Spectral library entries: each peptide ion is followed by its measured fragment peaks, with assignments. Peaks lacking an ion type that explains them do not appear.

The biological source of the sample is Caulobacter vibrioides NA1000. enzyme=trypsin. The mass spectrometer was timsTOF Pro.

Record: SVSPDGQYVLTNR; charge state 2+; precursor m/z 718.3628
[289.157, 3%] (y2)
[390.214, 6%] (y3)
[398.168, 13%] (int. PDGQ)
[503.296, 26%] (y4)
[602.366, 10%] (y5)
[765.427, 44%] (y6)
[950.506, 12%] (y8)
[1065.524, 3%] (y9)
[1144.567, 22%] (y10-H2O)
[1162.583, 100%] (y10)
[1231.593, 11%] (y11-H2O)
[1249.616, 92%] (y11)
How sure: near certain, 99%